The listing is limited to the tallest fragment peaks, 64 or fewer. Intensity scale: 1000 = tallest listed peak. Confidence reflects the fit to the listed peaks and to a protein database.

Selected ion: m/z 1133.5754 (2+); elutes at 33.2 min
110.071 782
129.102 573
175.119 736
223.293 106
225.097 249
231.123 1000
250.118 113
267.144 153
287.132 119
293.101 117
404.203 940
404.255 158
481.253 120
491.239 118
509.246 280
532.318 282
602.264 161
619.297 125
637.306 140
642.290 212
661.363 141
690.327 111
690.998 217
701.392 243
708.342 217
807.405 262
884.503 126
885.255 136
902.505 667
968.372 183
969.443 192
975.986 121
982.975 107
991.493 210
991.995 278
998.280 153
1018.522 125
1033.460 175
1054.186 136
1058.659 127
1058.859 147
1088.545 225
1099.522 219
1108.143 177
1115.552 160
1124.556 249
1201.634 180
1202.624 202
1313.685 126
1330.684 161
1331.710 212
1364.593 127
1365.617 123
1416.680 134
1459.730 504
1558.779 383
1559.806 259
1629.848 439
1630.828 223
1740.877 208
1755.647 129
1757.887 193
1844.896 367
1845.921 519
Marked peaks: 175.119 y1 | 404.255 y3 | 532.318 y4 | 661.363 y5 | 902.505 y7 | 1088.545 y9 | 1201.634 y10 | 1330.684 y11 | 1459.730 y12 | 1558.779 y13 | 1629.848 y14 | 1757.887 y15 | 991.493 y17²⁺ | 509.246 b4 | 637.306 b5 | 708.342 b6 | 807.405 b7 | 884.503 y7-H2O | 1313.685 y11-NH3 | 1740.877 y15-NH3 | 982.975 y17-NH3²⁺ | 267.144 b2-H2O | 404.203 b3-H2O | 491.239 b4-H2O | 619.297 b5-H2O | 690.327 b6-H2O | 1844.896 b16-H2O | 481.253 a4 | 1124.556 precursor-H2O²⁺ | 225.097 internal-HS | 287.132 internal-SQA | 110.071 immonium H | 991.995 y17²⁺ M+1
Call: QK[+27.9949]HSQAVEELADQLEQTKR
Confidence in the match: 65%
Lower-ranked matches: [+27.9949]-QKHSQAVEELADQLEQTKR (20%)
Too few site-determining ions to place the modification firmly.
From protein: Myosin-9 (Myh9, Q8VDD5)
Species: Mus musculus
Observed mass: 2265.136 Da

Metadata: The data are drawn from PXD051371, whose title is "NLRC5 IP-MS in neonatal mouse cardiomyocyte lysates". The sample was sourced from Mus musculus. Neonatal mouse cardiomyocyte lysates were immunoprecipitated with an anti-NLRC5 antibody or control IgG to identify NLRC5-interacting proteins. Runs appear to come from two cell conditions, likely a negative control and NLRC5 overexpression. enzyme=trypsin. The measurements used Q Exactive HF as the mass spectrometer and HCD for fragmentation.